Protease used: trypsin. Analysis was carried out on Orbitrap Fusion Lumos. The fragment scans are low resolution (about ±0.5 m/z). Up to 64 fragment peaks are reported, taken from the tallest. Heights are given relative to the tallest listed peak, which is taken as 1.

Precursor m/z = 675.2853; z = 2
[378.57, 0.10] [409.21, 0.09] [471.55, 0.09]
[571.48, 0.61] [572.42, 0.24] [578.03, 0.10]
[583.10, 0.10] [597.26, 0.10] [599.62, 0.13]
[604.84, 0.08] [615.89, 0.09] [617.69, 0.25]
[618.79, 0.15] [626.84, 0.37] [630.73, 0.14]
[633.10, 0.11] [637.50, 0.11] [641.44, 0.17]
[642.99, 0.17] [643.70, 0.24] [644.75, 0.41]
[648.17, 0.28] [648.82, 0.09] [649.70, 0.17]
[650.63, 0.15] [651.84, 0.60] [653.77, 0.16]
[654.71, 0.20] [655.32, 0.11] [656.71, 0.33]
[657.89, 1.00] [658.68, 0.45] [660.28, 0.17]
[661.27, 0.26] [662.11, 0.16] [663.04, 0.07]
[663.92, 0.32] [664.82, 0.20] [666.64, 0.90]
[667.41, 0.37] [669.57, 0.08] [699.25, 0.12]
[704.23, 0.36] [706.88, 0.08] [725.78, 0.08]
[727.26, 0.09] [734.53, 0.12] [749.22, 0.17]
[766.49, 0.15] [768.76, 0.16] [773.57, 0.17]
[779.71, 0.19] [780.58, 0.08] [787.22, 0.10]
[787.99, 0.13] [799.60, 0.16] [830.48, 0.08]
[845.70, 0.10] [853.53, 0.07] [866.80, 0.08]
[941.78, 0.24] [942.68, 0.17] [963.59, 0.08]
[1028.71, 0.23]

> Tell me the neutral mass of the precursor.
1348.556 Da, obtained as 2 × (m/z − 1.00728).

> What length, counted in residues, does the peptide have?
Peptide length = 13 residues.

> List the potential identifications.
  SSM(+15.99)SPASDPSPDR: 0.95

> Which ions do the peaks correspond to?
- 409.21: b(4)
- 471.55: y(9)^2+
- 571.48: y(5)
- 572.42: y(5) M+1
- 666.64: precursor-18^2+
- 773.57: y(7)
- 941.78: y(9)
- 942.68: y(9) M+1
- 963.59: b(10)
- 1028.71: y(10)